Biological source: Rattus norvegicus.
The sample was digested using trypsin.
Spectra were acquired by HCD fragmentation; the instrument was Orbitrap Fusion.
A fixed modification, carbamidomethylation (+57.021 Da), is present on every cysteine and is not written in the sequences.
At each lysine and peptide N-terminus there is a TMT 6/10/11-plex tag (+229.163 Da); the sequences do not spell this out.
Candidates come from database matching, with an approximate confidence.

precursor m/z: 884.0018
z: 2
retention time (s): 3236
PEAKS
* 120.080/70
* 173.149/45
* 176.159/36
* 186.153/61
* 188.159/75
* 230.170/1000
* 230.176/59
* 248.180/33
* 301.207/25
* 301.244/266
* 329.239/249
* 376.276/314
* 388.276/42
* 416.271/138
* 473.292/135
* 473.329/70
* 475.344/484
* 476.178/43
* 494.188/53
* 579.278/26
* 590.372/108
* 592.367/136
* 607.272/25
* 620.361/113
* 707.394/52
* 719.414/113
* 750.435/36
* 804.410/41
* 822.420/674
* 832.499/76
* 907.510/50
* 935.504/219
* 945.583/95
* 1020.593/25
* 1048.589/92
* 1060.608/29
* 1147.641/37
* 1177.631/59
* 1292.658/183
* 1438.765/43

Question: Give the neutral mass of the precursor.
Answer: Mass (neutral) 1765.989 Da, computed as (m/z − 1.00728) × 2.

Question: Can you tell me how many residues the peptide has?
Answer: 12 amino acid residues.

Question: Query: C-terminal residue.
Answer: K, lysine.

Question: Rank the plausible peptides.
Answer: VSGFSDLIEDVK, probability 99%

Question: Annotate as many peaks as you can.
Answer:
- 120.080: F immonium
- 230.170: cleaved tag
- 301.244: a1
- 329.239: b1
- 376.276: y1
- 388.276: a2
- 416.271: b2
- 473.292: b3
- 475.344: y2
- 590.372: y3
- 592.367: a4
- 620.361: b4
- 707.394: b5
- 719.414: y4
- 804.410: b6-H2O
- 822.420: b6
- 832.499: y5
- 907.510: a7
- 935.504: b7
- 945.583: y6
- 1020.593: a8
- 1048.589: b8
- 1060.608: y7
- 1147.641: y8
- 1177.631: b9
- 1292.658: b10
- 1438.765: y11

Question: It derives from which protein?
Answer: N-chimaerin (Chn1, P30337), residues 180 to 191 (shared; other genes: 3).

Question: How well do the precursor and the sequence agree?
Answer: +1.3 ppm, based on a calculated m/z of 884.0007.

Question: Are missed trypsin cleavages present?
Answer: Missed sites: 0.